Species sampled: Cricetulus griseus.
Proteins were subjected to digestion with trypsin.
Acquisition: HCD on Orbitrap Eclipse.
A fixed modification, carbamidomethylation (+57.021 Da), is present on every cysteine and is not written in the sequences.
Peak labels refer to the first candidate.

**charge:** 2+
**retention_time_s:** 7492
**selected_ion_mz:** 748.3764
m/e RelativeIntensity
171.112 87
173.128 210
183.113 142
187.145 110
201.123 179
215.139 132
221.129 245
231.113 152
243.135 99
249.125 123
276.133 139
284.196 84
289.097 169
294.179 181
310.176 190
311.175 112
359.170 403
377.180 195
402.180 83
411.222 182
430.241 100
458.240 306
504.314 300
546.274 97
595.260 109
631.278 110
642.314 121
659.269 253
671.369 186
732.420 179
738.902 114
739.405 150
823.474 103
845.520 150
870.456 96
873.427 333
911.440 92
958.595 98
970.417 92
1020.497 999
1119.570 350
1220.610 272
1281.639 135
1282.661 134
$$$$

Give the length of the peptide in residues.
A total of 13 residues.

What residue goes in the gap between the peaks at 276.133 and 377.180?
The two peaks differ by 101.047; this matches threonine (T), residue mass 101.048.

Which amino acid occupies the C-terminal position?
Lysine, K.

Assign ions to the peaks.
y2 +YK at 310.176, y3 +T at 411.222, y5 +FL at 671.369, y7 +SD at 873.427, y8 +F at 1020.497, y9 +V at 1119.570, y10 +T at 1220.610, b3 +GAF at 276.133, b4 +T at 377.180, b4-H2O at 359.170, b5-H2O at 458.240, TV-CO internal at 173.128, TV-H2O internal at 183.113, LT-CO internal at 187.145, TV internal at 201.123, LT internal at 215.139

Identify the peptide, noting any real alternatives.
GAFTVFSDFLTYK, 99%